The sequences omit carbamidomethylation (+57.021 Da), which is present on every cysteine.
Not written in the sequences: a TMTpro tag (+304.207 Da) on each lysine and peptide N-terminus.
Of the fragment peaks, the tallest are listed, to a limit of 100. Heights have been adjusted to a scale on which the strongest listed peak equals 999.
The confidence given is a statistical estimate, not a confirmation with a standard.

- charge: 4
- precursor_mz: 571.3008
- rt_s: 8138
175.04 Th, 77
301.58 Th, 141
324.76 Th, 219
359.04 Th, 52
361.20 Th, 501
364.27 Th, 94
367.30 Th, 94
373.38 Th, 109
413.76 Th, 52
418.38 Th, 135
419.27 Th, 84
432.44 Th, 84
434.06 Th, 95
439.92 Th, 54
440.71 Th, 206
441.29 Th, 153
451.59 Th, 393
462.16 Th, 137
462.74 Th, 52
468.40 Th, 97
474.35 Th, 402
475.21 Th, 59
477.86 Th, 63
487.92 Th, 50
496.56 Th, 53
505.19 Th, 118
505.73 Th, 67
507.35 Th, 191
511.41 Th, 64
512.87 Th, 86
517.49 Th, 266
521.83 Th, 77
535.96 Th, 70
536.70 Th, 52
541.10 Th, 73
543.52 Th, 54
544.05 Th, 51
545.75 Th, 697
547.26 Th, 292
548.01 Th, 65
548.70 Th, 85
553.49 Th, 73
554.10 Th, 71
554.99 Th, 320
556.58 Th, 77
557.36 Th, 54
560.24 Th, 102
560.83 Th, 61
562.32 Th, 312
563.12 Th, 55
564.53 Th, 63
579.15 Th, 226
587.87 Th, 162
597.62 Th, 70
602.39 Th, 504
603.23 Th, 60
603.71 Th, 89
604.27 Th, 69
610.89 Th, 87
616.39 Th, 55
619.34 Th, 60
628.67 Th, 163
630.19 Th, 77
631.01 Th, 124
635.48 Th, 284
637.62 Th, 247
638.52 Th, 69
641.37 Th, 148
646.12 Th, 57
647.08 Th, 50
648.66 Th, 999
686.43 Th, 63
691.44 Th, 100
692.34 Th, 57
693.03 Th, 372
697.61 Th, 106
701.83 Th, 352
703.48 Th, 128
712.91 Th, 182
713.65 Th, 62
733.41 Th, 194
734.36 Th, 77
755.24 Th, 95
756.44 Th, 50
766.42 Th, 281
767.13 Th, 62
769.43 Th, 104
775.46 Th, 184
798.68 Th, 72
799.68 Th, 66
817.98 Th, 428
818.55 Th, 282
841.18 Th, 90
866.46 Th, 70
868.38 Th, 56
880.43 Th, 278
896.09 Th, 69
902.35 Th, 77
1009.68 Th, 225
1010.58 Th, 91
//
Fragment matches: y2 361.20, y5^2 367.30, b1 418.38, y3 474.35, y3 13C 475.21, b2 547.26, y8^2 554.99, b8^2 587.87, y4 602.39, y4 13C 603.23, b9^2 637.62, b10-H2O^2 693.03, b10^2 701.83, y11^2 712.91, y5 733.41, y5 13C 734.36, b11-H2O^2 766.42, y12^2 769.43, b11^2 775.46, y13^2 817.98, b12^2 841.18, y6 880.43
Interpretation: LETPLDNSVEFMQIWR (firm)
Modifications: only the fixed ones | Formula: C97[13C]7H161N23[15N]2O30S | Theoretical neutral mass: 2281.1737 Da | Cleavages seen: 12 of 15

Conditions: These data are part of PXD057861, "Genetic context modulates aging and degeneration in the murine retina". Sample source (organism): Mus musculus. Recorded for this sample: material: retina; mixed conditions: nine mouse strains at 4, 12 and 18 months, both sexes, plus pooled carrier channel. Proteins were cut into peptides with trypsin. Peptides were fragmented with CID and the spectra were recorded on Orbitrap Eclipse. Fragment tolerance: 0.5 m/z.